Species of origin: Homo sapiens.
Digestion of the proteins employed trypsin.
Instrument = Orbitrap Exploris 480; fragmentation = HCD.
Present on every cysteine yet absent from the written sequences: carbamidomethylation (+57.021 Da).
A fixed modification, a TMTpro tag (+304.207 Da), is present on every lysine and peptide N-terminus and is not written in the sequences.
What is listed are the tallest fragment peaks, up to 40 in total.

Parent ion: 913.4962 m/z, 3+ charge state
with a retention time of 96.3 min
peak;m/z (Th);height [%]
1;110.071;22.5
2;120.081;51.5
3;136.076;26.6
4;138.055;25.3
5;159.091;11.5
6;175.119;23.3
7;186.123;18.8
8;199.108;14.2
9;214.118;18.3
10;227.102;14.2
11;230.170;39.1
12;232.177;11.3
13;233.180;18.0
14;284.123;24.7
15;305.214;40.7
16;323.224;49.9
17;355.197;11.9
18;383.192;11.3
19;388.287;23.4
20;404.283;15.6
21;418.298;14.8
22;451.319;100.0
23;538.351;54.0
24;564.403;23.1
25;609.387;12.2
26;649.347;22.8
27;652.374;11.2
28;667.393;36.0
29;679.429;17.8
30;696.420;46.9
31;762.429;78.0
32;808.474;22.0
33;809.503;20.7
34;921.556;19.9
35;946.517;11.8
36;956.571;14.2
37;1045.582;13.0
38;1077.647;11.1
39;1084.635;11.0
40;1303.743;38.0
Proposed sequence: EQSLPSVM(ox)GSVPEGVLEDIK
Estimated confidence: confident
Chemical formula: C107[13C]14H202N24[15N]4O40S | Monoisotopic mass: 2737.4705 Da | Mass error: -1.4 ppm | Intensity explained: 42% | Bonds covered: 11 of 19 | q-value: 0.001 | Protein: Actin-related protein 10 (ACTR10, Q9NZ32) | Location: 192-211 | Protein's organism: Homo sapiens | Precursor neutral mass: 2737.467 Da | Order not shown by the fragments: E1-S3, P5-S6, M8-V11, P12-E13, G14-V15
Assignments: 451.319 y1 | 762.429 b4 | 305.214 whole tag | 1303.743 y9 | 284.123 internal PEG | 564.403 y2 | 649.347 b3 | 808.474 y4 | 921.556 y5 | 679.429 y3 | 1045.582 b7 | 946.517 b6 | 383.192 internal VPEG | 652.374 y9(2+) | 1077.647 y7